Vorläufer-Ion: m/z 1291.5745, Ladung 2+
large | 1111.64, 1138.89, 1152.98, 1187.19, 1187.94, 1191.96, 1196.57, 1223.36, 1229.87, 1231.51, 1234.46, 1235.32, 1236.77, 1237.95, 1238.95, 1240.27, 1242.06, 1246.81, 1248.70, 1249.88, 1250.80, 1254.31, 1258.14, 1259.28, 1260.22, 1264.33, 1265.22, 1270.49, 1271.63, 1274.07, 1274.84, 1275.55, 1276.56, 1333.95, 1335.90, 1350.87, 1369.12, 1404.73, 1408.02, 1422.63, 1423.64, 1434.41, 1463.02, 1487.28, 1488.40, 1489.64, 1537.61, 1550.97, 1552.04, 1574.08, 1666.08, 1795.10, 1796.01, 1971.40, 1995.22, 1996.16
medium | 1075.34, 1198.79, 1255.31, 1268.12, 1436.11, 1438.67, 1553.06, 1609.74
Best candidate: DYPIVSIEDPFDQDDWEHYAK - highly likely, 90%
Chemical formula: C118H160N26O40 | Precursor error: +2.3 ppm | Bond coverage: 7 of 20 | Neutral mass: 2581.134 Da
Assigned peaks:
m/z 1152.98: y19²⁺
m/z 1191.96: y9
m/z 1234.46: y20²⁺
m/z 1550.97: y12
m/z 1552.04: y12+i
m/z 1666.08: y13
m/z 1795.10: y14
m/z 1796.01: y14+i
m/z 1995.22: y16
m/z 1996.16: y16+i

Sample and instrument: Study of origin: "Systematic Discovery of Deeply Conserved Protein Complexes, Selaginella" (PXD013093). Sampled organism(s): Selaginella moellendorffii. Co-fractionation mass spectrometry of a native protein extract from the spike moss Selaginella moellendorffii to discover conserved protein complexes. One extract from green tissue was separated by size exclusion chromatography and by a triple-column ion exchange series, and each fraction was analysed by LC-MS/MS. Sample conditions: run type: fraction series; material: green tissue; extract: native protein extract, size exclusion chromatography; fraction: SEC fraction 20. Digestion was done with trypsin. Spectrometer: Orbitrap Fusion Lumos. Fragments were measured at unit resolution, so match them within 0.5 m/z.